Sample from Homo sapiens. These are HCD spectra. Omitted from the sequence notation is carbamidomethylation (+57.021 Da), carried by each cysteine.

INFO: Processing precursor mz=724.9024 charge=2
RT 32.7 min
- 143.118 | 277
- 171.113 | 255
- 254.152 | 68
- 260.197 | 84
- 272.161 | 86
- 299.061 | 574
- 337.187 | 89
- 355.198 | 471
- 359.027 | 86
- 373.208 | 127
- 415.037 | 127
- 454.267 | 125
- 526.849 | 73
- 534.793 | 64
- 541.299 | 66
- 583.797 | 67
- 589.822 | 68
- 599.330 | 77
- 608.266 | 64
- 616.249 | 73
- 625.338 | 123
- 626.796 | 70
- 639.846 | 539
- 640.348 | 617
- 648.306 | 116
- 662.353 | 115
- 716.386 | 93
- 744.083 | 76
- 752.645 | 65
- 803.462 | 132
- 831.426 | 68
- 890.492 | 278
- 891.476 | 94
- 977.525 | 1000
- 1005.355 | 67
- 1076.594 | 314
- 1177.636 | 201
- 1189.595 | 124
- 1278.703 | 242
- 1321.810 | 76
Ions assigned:
ion	m/z
y2 +IK	260.197
y7	803.462
y8 +S	890.492
y9 +S	977.525
y10 +V	1076.594
y11 +T	1177.636
y12^2+ +T	639.846
b2 +AV	171.113
b3 +T	272.161
b4 +T	373.208
b12	1189.595
b3-H2O	254.152
b4-H2O	355.198
b5-H2O	454.267
b6-H2O	541.299
a2	143.118
prec-NH3^2+	716.386
y12^2+ isotope	640.348
Best candidate: AVTTVSSGTKEQIK, probability 99%
Calculated mass: 1447.7882 Da
Explained intensity: 66%
Bond coverage: 7 of 13
From protein: Aminoacyl tRNA synthase complex-interacting multifunctional protein 1 (AIMP1, Q12904)
Residues whose order the peaks leave open: A1-V2, G8-Q12, I13-K14